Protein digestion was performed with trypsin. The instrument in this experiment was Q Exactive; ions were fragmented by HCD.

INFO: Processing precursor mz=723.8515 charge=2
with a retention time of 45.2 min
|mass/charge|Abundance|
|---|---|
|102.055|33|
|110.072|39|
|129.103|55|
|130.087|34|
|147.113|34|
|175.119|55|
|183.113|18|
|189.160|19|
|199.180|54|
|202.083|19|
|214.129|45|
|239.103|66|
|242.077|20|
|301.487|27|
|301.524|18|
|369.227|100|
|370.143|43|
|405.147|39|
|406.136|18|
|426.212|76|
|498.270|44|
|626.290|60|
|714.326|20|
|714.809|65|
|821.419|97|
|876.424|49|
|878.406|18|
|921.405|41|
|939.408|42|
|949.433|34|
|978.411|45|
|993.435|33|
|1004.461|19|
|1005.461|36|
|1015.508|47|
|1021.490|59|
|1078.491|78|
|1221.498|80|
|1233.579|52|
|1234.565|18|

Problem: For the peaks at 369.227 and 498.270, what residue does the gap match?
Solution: The distance between the peaks is 129.043, which fits the residue mass of glutamate (E), 129.043.

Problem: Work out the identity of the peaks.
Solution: 175.119 = y1 +R; 369.227 = y3 +PP; 498.270 = y4 +E; 821.419 = y7 +PPE; 1021.490 = y9 +AE; 1233.579 = y11 +PD; 214.129 = b2 +GR; 426.212 = b4 +PD; 626.290 = b6 +AE; 949.433 = b9 +PPE; 1078.491 = b10 +E; 1004.461 = y9-NH3; 102.055 = E immonium

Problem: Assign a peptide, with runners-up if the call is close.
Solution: GRPDAEPPEEPPR (prob. 99%)

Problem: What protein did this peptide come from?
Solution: F-box domain-containing protein (LOC107056275, A0A8V0XRB7, Gallus gallus), residues 444 to 456.